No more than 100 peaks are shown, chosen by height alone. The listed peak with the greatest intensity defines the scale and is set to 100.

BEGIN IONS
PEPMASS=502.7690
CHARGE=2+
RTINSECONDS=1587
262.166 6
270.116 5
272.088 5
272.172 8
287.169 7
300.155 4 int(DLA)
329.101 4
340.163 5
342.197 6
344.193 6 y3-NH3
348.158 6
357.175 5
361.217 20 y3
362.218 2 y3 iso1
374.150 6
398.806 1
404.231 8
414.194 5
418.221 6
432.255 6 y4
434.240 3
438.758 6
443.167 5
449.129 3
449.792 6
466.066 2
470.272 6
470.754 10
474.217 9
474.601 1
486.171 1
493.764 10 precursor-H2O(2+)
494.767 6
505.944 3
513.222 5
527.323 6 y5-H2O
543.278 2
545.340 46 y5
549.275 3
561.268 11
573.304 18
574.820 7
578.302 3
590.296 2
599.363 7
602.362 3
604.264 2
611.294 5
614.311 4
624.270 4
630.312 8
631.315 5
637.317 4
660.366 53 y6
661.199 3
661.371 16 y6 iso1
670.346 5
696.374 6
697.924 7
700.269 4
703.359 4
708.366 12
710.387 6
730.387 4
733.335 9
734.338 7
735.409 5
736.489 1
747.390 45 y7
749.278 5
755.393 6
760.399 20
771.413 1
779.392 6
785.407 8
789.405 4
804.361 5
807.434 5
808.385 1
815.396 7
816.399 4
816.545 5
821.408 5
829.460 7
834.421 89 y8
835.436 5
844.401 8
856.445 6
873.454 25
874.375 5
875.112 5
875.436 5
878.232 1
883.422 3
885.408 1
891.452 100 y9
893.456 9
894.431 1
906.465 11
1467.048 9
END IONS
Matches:
1. LGSSDLAVSR [99%]
Modified residues: none; Molecular formula: C41H73N13O16; Calculated mass: 1003.5298 Da; Precursor error: -6.3 ppm; Neutral mass: 1003.523 Da; Order taken from the database: V8-R10

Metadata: The sample was digested using trypsin. Instrument: timsTOF Pro.